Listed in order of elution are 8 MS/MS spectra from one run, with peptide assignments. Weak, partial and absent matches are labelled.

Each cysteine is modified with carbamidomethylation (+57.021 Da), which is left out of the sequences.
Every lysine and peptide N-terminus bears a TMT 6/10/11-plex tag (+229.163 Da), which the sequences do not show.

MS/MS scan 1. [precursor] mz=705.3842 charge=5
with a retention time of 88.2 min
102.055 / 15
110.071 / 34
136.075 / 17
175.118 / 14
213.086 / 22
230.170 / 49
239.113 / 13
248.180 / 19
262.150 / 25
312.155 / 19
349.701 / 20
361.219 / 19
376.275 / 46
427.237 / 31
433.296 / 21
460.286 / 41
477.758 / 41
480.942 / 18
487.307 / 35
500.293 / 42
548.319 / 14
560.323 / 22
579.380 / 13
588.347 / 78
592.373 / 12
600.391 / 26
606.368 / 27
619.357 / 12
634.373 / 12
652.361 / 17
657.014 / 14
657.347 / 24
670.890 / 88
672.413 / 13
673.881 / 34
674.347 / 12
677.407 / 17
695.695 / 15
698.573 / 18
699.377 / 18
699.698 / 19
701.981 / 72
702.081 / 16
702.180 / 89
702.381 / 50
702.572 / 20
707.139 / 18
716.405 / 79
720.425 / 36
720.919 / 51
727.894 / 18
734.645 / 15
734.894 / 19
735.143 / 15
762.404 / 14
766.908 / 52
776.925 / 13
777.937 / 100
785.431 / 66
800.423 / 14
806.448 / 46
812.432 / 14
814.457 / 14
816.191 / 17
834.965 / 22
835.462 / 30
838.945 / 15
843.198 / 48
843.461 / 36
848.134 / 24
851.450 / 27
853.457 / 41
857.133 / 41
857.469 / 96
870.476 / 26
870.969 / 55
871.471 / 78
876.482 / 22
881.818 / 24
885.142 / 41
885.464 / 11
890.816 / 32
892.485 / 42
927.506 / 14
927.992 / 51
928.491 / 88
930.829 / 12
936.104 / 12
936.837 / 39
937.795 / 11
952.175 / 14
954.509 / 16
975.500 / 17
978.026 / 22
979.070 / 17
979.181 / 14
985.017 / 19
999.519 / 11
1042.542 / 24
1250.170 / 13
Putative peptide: SGLLAGDRLVEVN[Deamidated]GENVEKETHQQVVSR (confidence 99%)
Precursor error: +0.1 ppm
Order taken from the database: S1-L3, A5-R8, L9-V10, K19-E20
Fragment assignments: 102.055 (Imm-E), 110.071 (Imm-H), 175.118 (y1), 230.170 (cleaved tag), 239.113 (int TH), 262.150 (y2), 349.701 (y6-H2O 2+), 361.219 (y3), 427.237 (y7 2+), 460.286 (y4), 477.758 (y8 2+), 480.942 (y10 3+), 487.307 (b3), 500.293 (b8 2+), 548.319 (b9-NH3 2+), 588.347 (y5), 600.391 (b4), 606.368 (b10 2+), 657.014 (y15 3+), 657.347 (y15 3+ M+1), 670.890 (b11 2+), 699.377 (y6-NH3), 701.981 (parent-NH3 5+), 702.180 (parent-NH3 5+ M+1), 702.381 (parent-NH3 5+ M+2), 702.572 (parent-NH3 5+ M+3), 716.405 (y6), 720.425 (b12 2+), 720.919 (b12 2+ M+1), 776.925 (y11-NH3 2+), 777.937 (b13 2+), 785.431 (y11 2+), 806.448 (b14 2+), 834.965 (y12 2+), 835.462 (y12 2+ M+1), 853.457 (y7), 857.133 (b20 3+), 857.469 (b20 3+ M+1), 870.969 (b15 2+), 871.471 (b15 2+ M+1), 890.816 (b21 3+), 927.992 (b16 2+), 928.491 (b16 2+ M+1), 954.509 (y8), 979.181 (b23 3+), 985.017 (y15 2+)

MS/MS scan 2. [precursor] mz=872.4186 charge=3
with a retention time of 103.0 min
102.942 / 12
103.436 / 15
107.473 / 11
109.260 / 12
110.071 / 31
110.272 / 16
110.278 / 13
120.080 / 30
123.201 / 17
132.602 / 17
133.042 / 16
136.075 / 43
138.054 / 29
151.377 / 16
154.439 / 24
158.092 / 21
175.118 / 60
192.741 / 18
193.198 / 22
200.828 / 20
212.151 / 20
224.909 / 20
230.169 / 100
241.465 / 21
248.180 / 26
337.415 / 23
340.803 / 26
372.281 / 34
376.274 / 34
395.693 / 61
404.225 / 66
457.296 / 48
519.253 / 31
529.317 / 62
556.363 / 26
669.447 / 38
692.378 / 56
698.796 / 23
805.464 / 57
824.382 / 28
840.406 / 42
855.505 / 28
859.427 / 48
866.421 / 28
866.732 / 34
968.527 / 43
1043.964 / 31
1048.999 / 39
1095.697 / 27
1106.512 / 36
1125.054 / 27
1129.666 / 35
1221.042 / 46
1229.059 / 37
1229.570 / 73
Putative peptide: GLEYLYFNVHDEDRDDQTR picked at isotope +1 (confidence 85%); something else (confidence 15%)
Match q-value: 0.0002
Order taken from the database: G1-E3, F7-D13, R14-D15, Q17-T18
Fragment assignments: 110.071 (Imm-H), 120.080 (Imm-F), 136.075 (Imm-Y), 158.092 (y1-NH3), 175.118 (y1), 230.169 (cleaved tag), 372.281 (a2), 395.693 (y6 2+), 404.225 (y3), 519.253 (y4), 529.317 (b3), 692.378 (b4), 805.464 (b5), 968.527 (b6)

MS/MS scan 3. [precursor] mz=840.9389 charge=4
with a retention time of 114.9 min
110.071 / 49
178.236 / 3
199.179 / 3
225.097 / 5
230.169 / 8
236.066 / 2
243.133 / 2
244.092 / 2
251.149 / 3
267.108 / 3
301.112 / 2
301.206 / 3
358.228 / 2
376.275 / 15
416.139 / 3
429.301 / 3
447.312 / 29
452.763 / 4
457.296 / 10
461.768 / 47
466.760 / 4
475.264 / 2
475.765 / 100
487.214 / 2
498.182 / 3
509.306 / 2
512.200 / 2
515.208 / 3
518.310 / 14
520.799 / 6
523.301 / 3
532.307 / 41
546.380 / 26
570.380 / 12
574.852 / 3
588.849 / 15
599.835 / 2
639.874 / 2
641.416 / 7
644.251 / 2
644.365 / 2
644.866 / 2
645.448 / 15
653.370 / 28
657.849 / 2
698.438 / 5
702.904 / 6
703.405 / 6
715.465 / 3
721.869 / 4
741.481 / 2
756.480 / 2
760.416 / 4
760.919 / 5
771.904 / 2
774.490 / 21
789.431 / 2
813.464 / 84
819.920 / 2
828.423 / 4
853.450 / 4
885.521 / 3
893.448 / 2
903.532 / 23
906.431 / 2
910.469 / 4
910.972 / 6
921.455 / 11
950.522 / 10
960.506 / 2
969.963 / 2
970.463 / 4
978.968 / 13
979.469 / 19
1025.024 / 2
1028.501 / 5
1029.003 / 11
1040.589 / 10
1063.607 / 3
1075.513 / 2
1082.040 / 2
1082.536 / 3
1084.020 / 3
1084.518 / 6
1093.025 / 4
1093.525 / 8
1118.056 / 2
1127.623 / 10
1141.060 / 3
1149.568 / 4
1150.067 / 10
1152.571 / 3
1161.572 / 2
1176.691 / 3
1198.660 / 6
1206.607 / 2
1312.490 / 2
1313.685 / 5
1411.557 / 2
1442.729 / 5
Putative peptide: AGVLAGDHLIEVN[Deamidated]GENVEDASHEEVVAK (confidence 99%)
Precursor error: +0.4 ppm
Order taken from the database: G14-E15
Fragment assignments: 110.071 (Imm-H), 225.097 (int SH), 230.169 (cleaved tag), 243.133 (int IE), 244.092 (int EN), 251.149 (int HL), 267.108 (int HE), 301.112 (int GEN), 301.206 (b1), 358.228 (b2), 376.275 (y1), 416.139 (int N[Deamidated]GEN), 429.301 (a3), 447.312 (y2), 457.296 (b3), 466.760 (b8-H2O 2+), 475.765 (b8 2+), 520.799 (y7 2+), 523.301 (b9-H2O 2+), 532.307 (b9 2+), 546.380 (y3), 570.380 (b4), 588.849 (b10 2+), 599.835 (y9 2+), 641.416 (b5), 644.365 (b11-H2O 2+), 644.866 (b11-H2O 2+ M+1), 645.448 (y4), 653.370 (b11 2+), 698.438 (b6), 702.904 (b12 2+), 703.405 (b12 2+ M+1), 721.869 (y11 2+), 756.480 (y5-H2O), 760.416 (b13 2+), 760.919 (b13 2+ M+1), 774.490 (y5), 813.464 (b7), 828.423 (y13 2+), 853.450 (b15 2+), 885.521 (y6-H2O), 903.532 (y6), 910.469 (b16 2+), 910.972 (b16 2+ M+1), 921.455 (y15 2+), 950.522 (b8), 969.963 (y16-H2O 2+), 970.463 (y16-NH3 2+), 978.968 (y16 2+), 979.469 (y16 2+ M+1), 1028.501 (y17 2+), 1029.003 (y17 2+ M+1), 1040.589 (y7), 1063.607 (b9), 1082.040 (b19 2+), 1082.536 (b19 2+ M+1), 1084.020 (y18-H2O 2+), 1084.518 (y18-NH3 2+), 1093.025 (y18 2+), 1093.525 (y18 2+ M+1), 1127.623 (y8), 1141.060 (y19-NH3 2+), 1149.568 (y19 2+), 1150.067 (y19 2+ M+1), 1152.571 (b21-NH3 2+), 1176.691 (b10), 1198.660 (y9), 1313.685 (y10), 1442.729 (y11)

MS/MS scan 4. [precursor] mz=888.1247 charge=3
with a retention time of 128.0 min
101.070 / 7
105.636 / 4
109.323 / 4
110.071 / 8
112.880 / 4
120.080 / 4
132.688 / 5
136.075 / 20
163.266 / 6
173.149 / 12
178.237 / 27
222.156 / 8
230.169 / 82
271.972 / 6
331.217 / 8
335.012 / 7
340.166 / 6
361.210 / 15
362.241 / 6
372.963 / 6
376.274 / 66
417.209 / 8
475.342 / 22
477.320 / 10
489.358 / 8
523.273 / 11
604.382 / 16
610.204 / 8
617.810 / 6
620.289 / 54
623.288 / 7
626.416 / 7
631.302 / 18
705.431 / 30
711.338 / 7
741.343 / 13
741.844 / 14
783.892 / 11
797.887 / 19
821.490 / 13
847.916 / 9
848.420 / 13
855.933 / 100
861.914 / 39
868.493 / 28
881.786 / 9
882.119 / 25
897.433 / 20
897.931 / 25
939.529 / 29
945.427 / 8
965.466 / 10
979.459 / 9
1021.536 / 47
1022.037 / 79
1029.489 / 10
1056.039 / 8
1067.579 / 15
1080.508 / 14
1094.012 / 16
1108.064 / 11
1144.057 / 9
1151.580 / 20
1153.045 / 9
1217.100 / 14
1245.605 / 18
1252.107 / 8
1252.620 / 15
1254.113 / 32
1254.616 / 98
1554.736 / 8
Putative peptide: MSGN[Deamidated]GRELGEYGLQAYTEVK picked at isotope +1 (confidence 90%)
Order taken from the database: S2-N4, G5-R6, E7-E10, Y11-G12
Fragment assignments: 101.070 (Imm-Q), 136.075 (Imm-Y), 230.169 (cleaved tag), 361.210 (b1), 376.274 (y1), 417.209 (b6 2+), 475.342 (y2), 604.382 (y3), 620.289 (b4), 631.302 (b10 2+), 705.431 (y4), 741.343 (b12 2+), 741.844 (b12 2+ M+1), 797.887 (b13 2+), 861.914 (b14 2+), 868.493 (y5), 881.786 (parent-H2O 3+), 882.119 (parent-NH3 3+), 897.433 (b15 2+), 897.931 (b15 2+ M+1), 939.529 (y6), 945.427 (b7-NH3), 1021.536 (y16 2+), 1022.037 (y16 2+ M+1), 1029.489 (b17 2+), 1067.579 (y7), 1094.012 (b18 2+)

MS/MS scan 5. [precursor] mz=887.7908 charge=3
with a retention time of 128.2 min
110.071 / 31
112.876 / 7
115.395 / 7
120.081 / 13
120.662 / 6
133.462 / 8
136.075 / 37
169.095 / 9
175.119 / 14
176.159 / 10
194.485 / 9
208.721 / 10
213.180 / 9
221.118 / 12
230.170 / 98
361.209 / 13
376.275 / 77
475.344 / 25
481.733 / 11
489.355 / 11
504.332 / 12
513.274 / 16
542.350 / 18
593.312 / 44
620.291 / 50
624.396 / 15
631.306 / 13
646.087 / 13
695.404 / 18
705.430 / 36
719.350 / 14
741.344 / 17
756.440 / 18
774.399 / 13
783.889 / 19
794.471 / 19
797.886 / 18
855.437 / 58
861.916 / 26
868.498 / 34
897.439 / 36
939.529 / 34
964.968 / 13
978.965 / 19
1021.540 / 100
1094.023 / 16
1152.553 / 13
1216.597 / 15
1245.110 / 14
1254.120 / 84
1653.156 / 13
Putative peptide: MSGN[Deamidated]GRELGEYGLQAYTEVK (confidence 90%)
Precursor error: -0.6 ppm
Order taken from the database: S2-N4, G5-E7, L8-E10, Y11-G12, T17-E18
Fragment assignments: 136.075 (Imm-Y), 230.170 (cleaved tag), 361.209 (b1), 376.275 (y1), 475.344 (y2), 481.733 (b7 2+), 620.291 (b4), 631.306 (b10 2+), 705.430 (y4), 741.344 (b12 2+), 797.886 (b13 2+), 861.916 (b14 2+), 868.498 (y5), 897.439 (b15 2+), 939.529 (y6), 978.965 (b16 2+), 1021.540 (y16 2+), 1094.023 (b18 2+)

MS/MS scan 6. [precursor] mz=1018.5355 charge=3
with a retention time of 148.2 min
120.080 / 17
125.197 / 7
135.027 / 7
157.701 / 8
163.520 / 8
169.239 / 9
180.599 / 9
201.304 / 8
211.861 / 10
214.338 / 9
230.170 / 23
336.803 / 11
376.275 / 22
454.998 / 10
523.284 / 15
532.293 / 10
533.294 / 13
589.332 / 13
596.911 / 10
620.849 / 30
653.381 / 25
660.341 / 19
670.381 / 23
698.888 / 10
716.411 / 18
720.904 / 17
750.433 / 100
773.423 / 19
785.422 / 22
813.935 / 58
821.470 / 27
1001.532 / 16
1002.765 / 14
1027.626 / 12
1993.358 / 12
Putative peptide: RLEWPLSEVTEGVFETEAPGGYK picked at isotope +1 (confidence 35%); something else (confidence 65%)
Fragment assignments: 120.080 (Imm-F), 230.170 (cleaved tag), 376.275 (y1), 620.849 (b8 2+), 653.381 (y4), 670.381 (b9 2+), 720.904 (b10 2+), 750.433 (y5), 785.422 (b11 2+), 813.935 (b12 2+), 821.470 (y6), 1001.532 (b15 2+)

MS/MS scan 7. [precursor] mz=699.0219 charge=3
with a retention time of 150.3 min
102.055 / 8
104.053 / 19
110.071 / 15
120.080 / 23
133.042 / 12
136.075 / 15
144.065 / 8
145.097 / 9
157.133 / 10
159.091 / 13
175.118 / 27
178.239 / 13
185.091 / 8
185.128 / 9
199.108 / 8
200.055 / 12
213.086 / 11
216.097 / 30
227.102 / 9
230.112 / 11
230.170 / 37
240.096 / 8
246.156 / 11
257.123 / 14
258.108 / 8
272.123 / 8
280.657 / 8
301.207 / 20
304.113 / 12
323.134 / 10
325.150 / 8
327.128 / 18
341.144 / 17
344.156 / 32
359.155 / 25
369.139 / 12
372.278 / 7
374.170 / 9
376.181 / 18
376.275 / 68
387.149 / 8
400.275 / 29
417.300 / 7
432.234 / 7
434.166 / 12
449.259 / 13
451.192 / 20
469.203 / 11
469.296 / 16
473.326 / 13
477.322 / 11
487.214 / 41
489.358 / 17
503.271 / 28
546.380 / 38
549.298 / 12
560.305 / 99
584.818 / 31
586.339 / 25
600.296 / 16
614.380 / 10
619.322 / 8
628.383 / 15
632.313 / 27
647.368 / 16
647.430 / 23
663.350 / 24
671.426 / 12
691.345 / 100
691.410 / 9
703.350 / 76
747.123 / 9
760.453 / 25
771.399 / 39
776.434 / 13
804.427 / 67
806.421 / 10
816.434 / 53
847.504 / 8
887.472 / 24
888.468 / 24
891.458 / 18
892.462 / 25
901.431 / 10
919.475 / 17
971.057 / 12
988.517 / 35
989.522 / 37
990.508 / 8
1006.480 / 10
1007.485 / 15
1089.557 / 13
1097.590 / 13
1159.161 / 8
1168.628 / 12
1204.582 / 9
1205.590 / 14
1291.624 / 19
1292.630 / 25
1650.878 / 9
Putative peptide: AVCMLSN[Deamidated]TTAIAEAWAR (confidence 90%)
Precursor error: -0.1 ppm
Order taken from the database: none
Fragment assignments: 102.055 (Imm-E), 104.053 (Imm-M), 133.042 (Imm-C(cam)), 159.091 (Imm-W), 175.118 (y1), 230.170 (cleaved tag), 246.156 (y2), 272.123 (int AEA), 301.207 (b1), 304.113 (int SN[Deamidated]T), 372.278 (a2), 400.275 (b2), 432.234 (y3), 503.271 (y4), 560.305 (b3), 632.313 (y5), 663.350 (a4), 691.345 (b4), 703.350 (y6), 776.434 (a5), 804.427 (b5), 816.434 (y7), 887.472 (y8), 888.468 (y8 M+1), 891.458 (b6), 988.517 (y9), 989.522 (y9 M+1), 1006.480 (b7), 1089.557 (y10), 1204.582 (y11), 1205.590 (y11 M+1), 1291.624 (y12), 1292.630 (y12 M+1)

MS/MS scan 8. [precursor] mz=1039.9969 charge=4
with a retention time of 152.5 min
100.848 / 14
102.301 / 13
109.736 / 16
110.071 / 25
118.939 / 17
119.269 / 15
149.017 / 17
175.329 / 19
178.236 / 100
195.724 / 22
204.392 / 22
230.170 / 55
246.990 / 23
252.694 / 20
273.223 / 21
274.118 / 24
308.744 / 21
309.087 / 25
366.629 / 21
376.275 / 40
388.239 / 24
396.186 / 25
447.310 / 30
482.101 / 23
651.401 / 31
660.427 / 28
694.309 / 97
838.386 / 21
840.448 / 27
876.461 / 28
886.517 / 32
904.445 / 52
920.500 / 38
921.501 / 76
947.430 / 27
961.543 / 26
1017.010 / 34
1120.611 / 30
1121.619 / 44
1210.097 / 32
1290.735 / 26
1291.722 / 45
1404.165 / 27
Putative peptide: MGEM[Oxidation]PLMDSILCDGLTDAFHN[Deamidated]YHMGITAENVAK (confidence 50%); M[Oxidation]GEMPLMDSILCDGLTDAFHNYHMGITAENVAK picked at isotope +1 (confidence 20%); MGEM[Oxidation]PLMDSILCDGLTDAFHNYHMGITAENVAK picked at isotope +1 (confidence 15%)
Fragment assignments for the leading candidate: 110.071 (Imm-H), 230.170 (cleaved tag), 376.275 (y1), 447.310 (y2), 660.427 (y4), 694.309 (b4), 840.448 (b6-CH4SO), 876.461 (a6), 904.445 (b6), 961.543 (y7), 1017.010 (y16 2+), 1210.097 (y20 2+), 1404.165 (y23 2+)

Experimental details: The sample is from Felis catus. The study profiles metabolic reprogramming in the kidneys of domestic cats with spontaneous chronic kidney disease, comparing healthy controls, early-stage (IRIS 1/2) and late-stage (IRIS 3/4) CKD. Renal cortex and medulla proteomes were measured with TMT 6-plex multiplexing, with pooled reference channels in every set, alongside serum metabolomics and tissue RNA-seq. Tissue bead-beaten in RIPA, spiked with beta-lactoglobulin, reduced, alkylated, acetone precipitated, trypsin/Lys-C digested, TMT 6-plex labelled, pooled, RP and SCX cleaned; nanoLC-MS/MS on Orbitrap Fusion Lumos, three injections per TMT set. Conditions of this sample: material: kidney cortex. Protease used: trypsin. Instrument used: Orbitrap Fusion Lumos.